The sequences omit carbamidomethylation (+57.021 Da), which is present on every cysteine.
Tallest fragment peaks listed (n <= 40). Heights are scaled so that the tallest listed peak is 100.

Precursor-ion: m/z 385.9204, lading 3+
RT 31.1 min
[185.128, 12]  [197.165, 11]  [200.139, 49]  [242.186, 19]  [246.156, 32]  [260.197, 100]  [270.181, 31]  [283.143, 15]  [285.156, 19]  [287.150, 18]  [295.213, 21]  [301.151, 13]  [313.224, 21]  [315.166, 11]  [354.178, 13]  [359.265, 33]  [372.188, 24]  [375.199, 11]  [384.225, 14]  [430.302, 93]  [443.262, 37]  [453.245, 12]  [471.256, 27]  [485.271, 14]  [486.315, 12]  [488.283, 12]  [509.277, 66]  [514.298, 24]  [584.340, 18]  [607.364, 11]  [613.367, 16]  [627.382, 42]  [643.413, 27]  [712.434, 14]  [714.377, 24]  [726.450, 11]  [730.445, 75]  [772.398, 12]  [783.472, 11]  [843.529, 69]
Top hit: LAKLSGGVAVIK
Conf.: 99%
Elemental formula: C53H98N14O14; Backbone bonds with an ion: 8 of 11; From protein: Mitochondrial heat shock protein 60-like protein (CTHT_0006080, G0RYB3); Position in protein: 396-407; Stretches of unproven order: L1-A2, I11-K12
Interpreted peaks:
ion	m/z
b2	185.128
int. AK	200.139
y2-H2O	242.186
y2	260.197
int. VAV	270.181
int. GGVA	285.156
b3-H2O	295.213
int. SGGV	301.151
b3	313.224
int. LSGG	315.166
y3	359.265
y4	430.302
y10 2+	486.315
b7	627.382
y7	643.413
y8-H2O	712.434
b8	726.450
y8	730.445
y9	843.529

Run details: The analysed material came from Thermochaetoides thermophila. Sample details: material: purified mitochondrial complex I. The digesting enzyme was trypsin. Instrument = Orbitrap Fusion Lumos; fragmentation = HCD.